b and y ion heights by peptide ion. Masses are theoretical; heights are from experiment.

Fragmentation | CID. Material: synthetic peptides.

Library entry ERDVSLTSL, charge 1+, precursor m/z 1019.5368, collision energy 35
[401.178, 14%] <b3>; [500.246, 4%] <b4>; [520.298, 1%] <y5>; [587.278, 4%] <b5>; [619.366, 3%] <y6>;
[700.362, 8%] <b6>; [801.410, 9%] <b7>; [888.442, 49%] <b8>; [890.494, 100%] <y8>

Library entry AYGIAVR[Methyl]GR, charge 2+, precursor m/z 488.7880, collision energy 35
[175.119, 23%] <y1>; [232.140, 34%] <y2>; [235.108, 51%] <b2>; [251.166, 3%] <y4²⁺>; [286.685, 17%] <y5²⁺>;
[292.129, 100%] <b3>; [343.227, 37%] <y6²⁺>; [371.738, 82%] <y7²⁺>; [373.221, 8%] <b7²⁺>; [402.257, 14%] <y3>;
[405.213, 24%] <b4>; [453.269, 60%] <y8²⁺>; [476.250, 16%] <b5>; [501.326, 16%] <y4>; [572.363, 51%] <y5>;
[575.319, 8%] <b6>; [685.447, 6%] <y6>; [742.468, 36%] <y7>; [745.436, 15%] <b7>; [802.457, 28%] <b8>

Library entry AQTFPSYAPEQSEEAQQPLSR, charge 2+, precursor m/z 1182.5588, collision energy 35
[472.288, 21%] <y4>; [600.346, 10%] <y5>; [701.334, 2%] <y12²⁺>; [728.405, 6%] <y6>; [785.379, 1%] <y14²⁺>;
[795.367, 5%] <b7>; [799.442, 10%] <y7>; [866.404, 8%] <b8>; [866.910, 4%] <y15²⁺>; [928.485, 7%] <y8>;
[958.953, 100%] <y17²⁺>; [1032.487, 11%] <y18²⁺>; [1057.527, 4%] <y9>; [1083.011, 12%] <y19²⁺>; [1092.500, 2%] <b10>;
[1144.559, 9%] <y10>; [1220.558, 2%] <b11>; [1272.618, 4%] <y11>; [1307.590, 1%] <b12>; [1401.661, 1%] <y12>;
[1436.633, 2%] <b13>; [1498.713, 79%] <y13>; [1565.675, 4%] <b14>; [1569.750, 32%] <y14>; [1636.713, 2%] <b15>;
[1732.814, 5%] <y15>; [1764.771, 5%] <b16>; [1819.846, 2%] <y16>; [1892.830, 11%] <b17>; [1916.898, 19%] <y17>

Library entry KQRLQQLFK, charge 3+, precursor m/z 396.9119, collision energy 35
[147.113, 3%] <y1>; [294.181, 1%] <y2>; [391.735, 100%] <b6²⁺>; [448.277, 3%] <b7²⁺>; [466.787, 3%] <y7²⁺>;
[521.811, 8%] <b8²⁺>; [530.817, 27%] <y8²⁺>; [535.324, 1%] <y4>

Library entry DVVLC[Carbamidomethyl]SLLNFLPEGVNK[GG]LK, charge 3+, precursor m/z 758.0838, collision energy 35
[215.103, 3%] <b2>; [314.171, 28%] <b3>; [427.255, 15%] <b4>; [499.785, 79%] <y8²⁺>; [502.335, 2%] <y3>;
[556.327, 11%] <y9²⁺>; [587.286, 8%] <b5>; [616.378, 14%] <y4>; [629.861, 3%] <y10²⁺>; [674.318, 5%] <b6>;
[715.446, 2%] <y5>; [743.425, 44%] <y12²⁺>; [772.468, 6%] <y6>; [787.402, 4%] <b7>; [799.967, 20%] <y13²⁺>;
[843.483, 36%] <y14²⁺>; [900.486, 7%] <b8>; [901.510, 6%] <y7>; [923.498, 94%] <y15²⁺>; [998.563, 42%] <y8>;
[1014.529, 3%] <b9>; [1029.574, 100%] <y17²⁺>; [1063.569, 1%] <b18²⁺>; [1111.647, 4%] <y9>; [1161.597, 8%] <b10>;
[1258.715, 2%] <y10>; [1274.681, 9%] <b11>; [1372.758, 1%] <y11>

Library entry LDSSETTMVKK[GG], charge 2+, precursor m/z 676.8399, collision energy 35
[229.118, 5%] <b2>; [261.156, 31%] <y1>; [316.150, 7%] <b3>; [389.251, 76%] <y2>; [403.182, 2%] <b4>;
[475.752, 2%] <y7²⁺>; [488.319, 58%] <y3>; [519.268, 1%] <y8²⁺>; [532.225, 15%] <b5>; [546.766, 2%] <b10²⁺>;
[562.784, 61%] <y9²⁺>; [619.360, 100%] <y4>; [620.298, 37%] <y10²⁺>; [633.273, 9%] <b6>; [720.407, 55%] <y5>;
[734.320, 8%] <b7>; [821.455, 80%] <y6>; [865.361, 14%] <b8>; [950.498, 18%] <y7>; [964.429, 20%] <b9>;
[1037.530, 15%] <y8>; [1092.524, 14%] <b10>; [1124.562, 15%] <y9>; [1239.589, 2%] <y10>

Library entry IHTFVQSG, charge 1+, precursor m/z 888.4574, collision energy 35
[251.150, 2%] <b2>; [291.130, 3%] <y3>; [352.198, 5%] <b3>; [499.266, 15%] <b4>; [537.267, 7%] <y5>;
[598.335, 93%] <b5>; [638.314, 20%] <y6>; [726.393, 100%] <b6>; [775.373, 11%] <y7>; [813.425, 65%] <b7>